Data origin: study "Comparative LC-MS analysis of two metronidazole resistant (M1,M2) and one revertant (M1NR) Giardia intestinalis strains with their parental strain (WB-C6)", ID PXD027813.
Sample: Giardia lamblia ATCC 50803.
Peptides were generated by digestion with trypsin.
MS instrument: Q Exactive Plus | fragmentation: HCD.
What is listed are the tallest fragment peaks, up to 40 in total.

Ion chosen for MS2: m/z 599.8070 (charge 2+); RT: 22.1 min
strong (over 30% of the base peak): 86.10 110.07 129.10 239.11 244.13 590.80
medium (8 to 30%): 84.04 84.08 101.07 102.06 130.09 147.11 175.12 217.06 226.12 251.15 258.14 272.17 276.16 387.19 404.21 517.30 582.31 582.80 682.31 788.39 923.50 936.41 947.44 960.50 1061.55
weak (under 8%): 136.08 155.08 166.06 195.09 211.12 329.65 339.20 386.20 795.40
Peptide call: HTSENLLQEK
Confidence in the match: almost certain, 99%
Monoisotopic mass: 1197.5990 Da; Precursor mass error: +0.4 ppm; Explained intensity: 71%; Protein: Uncharacterized protein (GL50803_0015995, A8BI37); Protein positions: 546-555; Taxon: Giardia intestinalis; Observed mass: 1197.599 Da; Stretches of unproven order: S3-L6
Explained peaks: {"84.04": "immonium E-H2O", "84.08": "immonium K-NH3", "86.10": "immonium L/I", "101.07": "immonium Q", "102.06": "immonium E", "110.07": "immonium H", "129.10": "y1-H2O+", "130.09": "y1-NH3+", "147.11": "y1+", "211.12": "a2+", "239.11": "b2+", "258.14": "y2-H2O+", "276.16": "y2+", "386.20": "y3-H2O+", "387.19": "y3-NH3+", "404.21": "y3+", "517.30": "y4+", "590.80": "prec-H2O++", "682.31": "b6+", "795.40": "b7+", "960.50": "y8+", "1061.55": "y9+"}